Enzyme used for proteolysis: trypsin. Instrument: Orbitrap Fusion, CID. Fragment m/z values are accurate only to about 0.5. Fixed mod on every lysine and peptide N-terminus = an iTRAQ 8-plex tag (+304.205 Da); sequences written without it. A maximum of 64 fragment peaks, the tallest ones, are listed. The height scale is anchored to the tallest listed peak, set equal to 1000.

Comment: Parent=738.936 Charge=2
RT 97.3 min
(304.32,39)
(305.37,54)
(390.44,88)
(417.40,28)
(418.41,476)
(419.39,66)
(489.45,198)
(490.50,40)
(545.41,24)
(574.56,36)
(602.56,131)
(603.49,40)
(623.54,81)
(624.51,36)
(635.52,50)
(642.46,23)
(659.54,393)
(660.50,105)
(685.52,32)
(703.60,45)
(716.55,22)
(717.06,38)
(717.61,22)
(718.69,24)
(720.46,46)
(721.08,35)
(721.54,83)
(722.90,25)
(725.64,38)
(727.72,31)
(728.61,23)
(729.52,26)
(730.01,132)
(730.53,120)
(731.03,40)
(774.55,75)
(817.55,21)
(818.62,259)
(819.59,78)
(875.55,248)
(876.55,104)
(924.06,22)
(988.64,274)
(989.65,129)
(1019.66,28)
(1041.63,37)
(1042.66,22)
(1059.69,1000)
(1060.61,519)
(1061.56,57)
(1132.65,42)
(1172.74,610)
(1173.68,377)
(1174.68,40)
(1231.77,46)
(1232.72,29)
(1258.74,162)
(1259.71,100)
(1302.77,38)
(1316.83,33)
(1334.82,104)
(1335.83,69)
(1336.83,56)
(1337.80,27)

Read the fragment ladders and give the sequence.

The precursor appears at m/z 738.936 with charge 2+; its neutral mass is 1475.857 Da.

y fragments, read from the C-terminus, starting with one water and one proton (19.018):
y? 545.41: +526.39 = unidentified residues
y? 659.54: +114.13 = N
y? 774.55: +115.01 = D
y? 875.55: +101.00 = T
y? 988.64: +113.09 = L/I
y? 1059.69: +71.05 = A
Mass difference, last y ion to MH+: 417.17 = L/I with the terminal +304.21

The b-ion series, read from the N-terminus, with a start of 1.007 (one proton):
b1 418.41: +417.40 = L/I with the terminal +304.21
b2 489.45: +71.04 = A
b3 602.56: +113.11 = L/I
b4 703.60: +101.04 = T
b5 818.62: +115.02 = D
b7 1019.66: +201.04 = possibly N + S
b8 1132.65: +112.99 = L/I
b9 1231.77: +99.12 = V
b10 1302.77: +71.00 = A
MH+ less water exceeds the last b ion by 156.08, corresponding to R

From b 1019.66, y 545.41 and the neutral mass: 87.20 = S

The peptide that matches is IALTDNSLVAR, with a calculated mass of 1475.861 Da. The steps do not tell L from I, so the letters chosen there are not shown by the ladders.

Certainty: almost certain
Identified fragments:
a1: 390.44
b1: 418.41
b1+i: 419.39
b2: 489.45
b2+i: 490.50
y5: 545.41
a3: 574.56
b3: 602.56
b3+i: 603.49
y6-17: 642.46
y6: 659.54
y6+i: 660.50
b4-18: 685.52
b4: 703.60
prec-18^2: 730.01
y7: 774.55
b5: 818.62
b5+i: 819.59
y8: 875.55
y8+i: 876.55
y9: 988.64
y9+i: 989.65
b7: 1019.66
y10-18: 1041.63
y10: 1059.69
y10+i: 1060.61
b8: 1132.65
b9: 1231.77
b9+i: 1232.72
b10: 1302.77